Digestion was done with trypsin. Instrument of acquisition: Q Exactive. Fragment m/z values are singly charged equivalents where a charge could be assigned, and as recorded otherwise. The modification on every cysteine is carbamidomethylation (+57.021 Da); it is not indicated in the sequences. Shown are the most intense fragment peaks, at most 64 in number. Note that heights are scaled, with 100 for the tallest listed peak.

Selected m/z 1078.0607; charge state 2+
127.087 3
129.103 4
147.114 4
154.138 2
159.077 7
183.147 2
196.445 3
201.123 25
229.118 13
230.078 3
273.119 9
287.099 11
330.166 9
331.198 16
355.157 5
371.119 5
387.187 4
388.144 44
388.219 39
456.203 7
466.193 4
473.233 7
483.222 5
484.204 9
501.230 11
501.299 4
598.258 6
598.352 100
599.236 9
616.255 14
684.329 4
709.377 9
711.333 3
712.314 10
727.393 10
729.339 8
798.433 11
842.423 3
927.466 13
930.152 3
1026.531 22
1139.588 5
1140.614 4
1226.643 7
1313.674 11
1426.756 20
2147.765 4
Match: DITGNDIISSIVEAEPLGPSK
Probability: 99%
Could also be: none close
Modifications: none
Theoretical neutral mass: 2154.1056 Da
Precursor mass error: +0.6 ppm
Matched intensity: 90%
Cleavages seen: 17 of 20
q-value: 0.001
Observed mass: 2154.107 Da
Order not fixed by the main ion series: D1-I2, S10-I11, P19-S20
Peak assignments:
y1	147.11
y3	331.20
y4	388.22
y5	501.30
y6	598.35
y7	727.39
y8	798.43
y9	927.47
y10	1026.53
y12	1226.64
y13	1313.67
y14	1426.76
b2	229.12
b3	330.17
b4	387.19
b5	501.23
b6	616.26
b7	729.34
b8	842.42
y1-H2O	129.10
y7-H2O	709.38
b5-H2O	483.22
b5-NH3	484.20
b6-H2O	598.26
b6-NH3	599.24
b7-H2O	711.33
b7-NH3	712.31
a2	201.12
a5	473.23
TG internal	159.08
ND internal	230.08
TGN internal	273.12
GND internal	287.10
TGND internal	388.14